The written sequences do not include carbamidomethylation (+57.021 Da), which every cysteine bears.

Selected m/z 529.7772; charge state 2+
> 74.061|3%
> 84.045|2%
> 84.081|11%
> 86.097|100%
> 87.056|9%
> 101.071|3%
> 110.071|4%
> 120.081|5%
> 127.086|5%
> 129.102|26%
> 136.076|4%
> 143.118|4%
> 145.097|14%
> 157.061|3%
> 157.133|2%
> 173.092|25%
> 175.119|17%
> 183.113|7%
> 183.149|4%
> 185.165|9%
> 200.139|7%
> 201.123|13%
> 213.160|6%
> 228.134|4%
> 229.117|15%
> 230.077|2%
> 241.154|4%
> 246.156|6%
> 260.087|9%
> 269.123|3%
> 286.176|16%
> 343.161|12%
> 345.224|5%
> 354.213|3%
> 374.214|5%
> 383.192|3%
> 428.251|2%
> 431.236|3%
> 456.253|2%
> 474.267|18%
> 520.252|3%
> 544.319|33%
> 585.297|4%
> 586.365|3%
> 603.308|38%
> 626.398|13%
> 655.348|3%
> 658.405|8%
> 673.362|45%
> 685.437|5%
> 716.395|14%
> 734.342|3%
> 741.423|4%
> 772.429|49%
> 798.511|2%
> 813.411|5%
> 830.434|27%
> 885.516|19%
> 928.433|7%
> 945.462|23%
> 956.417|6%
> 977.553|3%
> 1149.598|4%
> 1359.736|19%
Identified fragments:
y1: 175.119
y2: 246.156
y3: 345.224
y4: 474.267
y5: 603.308
y6: 716.395
y7: 830.434
y8: 945.462
b2: 229.117
b3: 343.161
y4-H2O: 456.253
y8-NH3: 928.433
a2: 201.123
internal NL-CO: 200.139
internal NL: 228.134
internal DN: 230.077
Imm-E-H2O: 84.045
Imm-L/I: 86.097
Imm-N: 87.056
Rank 1: LDNLEEVAR (confident, 99%)
Modifications: none; Monoisotopic mass: 1057.5404 Da; Precursor mass error: -0.5 ppm; Matched intensity: 44%; Bond coverage: 8 of 8; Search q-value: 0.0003; Neutral mass: 1057.540 Da; Stretches of unproven order: none

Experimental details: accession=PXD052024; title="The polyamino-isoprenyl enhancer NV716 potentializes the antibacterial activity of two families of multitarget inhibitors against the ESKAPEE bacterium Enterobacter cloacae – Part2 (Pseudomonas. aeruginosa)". Sample origin: Pseudomonas aeruginosa BWHPSA046. Experimental condition: strain: PAO1; material: total cell lysate; extract: streptavidin enrichment of desthiobiotin-clicked proteins. Peptides were generated by digestion with trypsin. Recorded on Q Exactive Plus. Charge deconvolution was applied to those fragments whose charge was readable.